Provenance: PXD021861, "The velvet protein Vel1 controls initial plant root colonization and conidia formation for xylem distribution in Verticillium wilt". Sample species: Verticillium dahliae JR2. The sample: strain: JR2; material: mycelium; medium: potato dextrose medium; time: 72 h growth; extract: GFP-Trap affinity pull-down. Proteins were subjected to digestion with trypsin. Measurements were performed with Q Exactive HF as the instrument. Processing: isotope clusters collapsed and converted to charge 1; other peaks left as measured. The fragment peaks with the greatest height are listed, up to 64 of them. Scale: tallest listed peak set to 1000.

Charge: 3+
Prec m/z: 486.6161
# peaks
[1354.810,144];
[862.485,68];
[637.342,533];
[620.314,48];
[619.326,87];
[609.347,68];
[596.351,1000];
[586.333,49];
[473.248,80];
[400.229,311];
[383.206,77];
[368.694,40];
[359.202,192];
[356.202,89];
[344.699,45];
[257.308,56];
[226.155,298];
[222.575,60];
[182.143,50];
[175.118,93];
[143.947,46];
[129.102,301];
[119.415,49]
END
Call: QRAPPSPKPVPGAR (90%)
Modifications: none | Calculated monoisotopic mass: 1456.8263 Da | Precursor error: +0.1 ppm | Backbone bonds with an ion: 5 of 13 | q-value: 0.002
Fragment ions:
y(1): 175.118
PK internal: 226.155
b(3): 356.202
y(4)-17: 383.206
y(4): 400.229
y(6): 596.351
a(6): 609.347
b(6)-18: 619.326
b(6)-17: 620.314
b(6): 637.342
b(8): 862.485